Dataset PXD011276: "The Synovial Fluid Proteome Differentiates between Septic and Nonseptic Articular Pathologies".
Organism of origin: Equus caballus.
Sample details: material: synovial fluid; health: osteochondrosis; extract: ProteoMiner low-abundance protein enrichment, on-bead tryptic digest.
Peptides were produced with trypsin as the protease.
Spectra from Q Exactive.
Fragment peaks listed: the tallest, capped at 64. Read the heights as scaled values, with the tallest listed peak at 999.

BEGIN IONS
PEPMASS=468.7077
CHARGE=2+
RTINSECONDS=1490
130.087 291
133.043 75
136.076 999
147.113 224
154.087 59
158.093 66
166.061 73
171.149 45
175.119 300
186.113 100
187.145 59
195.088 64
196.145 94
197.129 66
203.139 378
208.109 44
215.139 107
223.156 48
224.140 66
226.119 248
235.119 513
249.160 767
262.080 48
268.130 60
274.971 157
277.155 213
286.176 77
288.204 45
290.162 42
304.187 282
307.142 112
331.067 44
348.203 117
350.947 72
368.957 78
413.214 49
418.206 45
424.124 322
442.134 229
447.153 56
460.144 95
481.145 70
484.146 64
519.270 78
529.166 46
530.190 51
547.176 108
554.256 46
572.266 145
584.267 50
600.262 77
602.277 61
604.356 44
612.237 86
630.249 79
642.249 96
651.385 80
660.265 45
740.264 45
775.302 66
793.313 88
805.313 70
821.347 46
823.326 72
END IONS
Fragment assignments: 130.09: y1-NH3; 133.04: immonium C(cam); 136.08: immonium Y; 147.11: y1; 249.16: a2; 277.16: b2; 307.14: y2; 442.13: y3-H2O; 460.14: y3; 529.17: y4-H2O; 547.18: y4; 642.25: y5-H2O; 660.27: y5; 805.31: y6-H2O; 823.33: y6
Assignment: IYLSEC(+57.02)K plus an aluminium ion in place of three protons (+23.958 Da), site not determined
Confidence: very likely, 90%
Protein: Plasminogen (PLG, A0A9L0SQ87) | Protein's organism: Equus caballus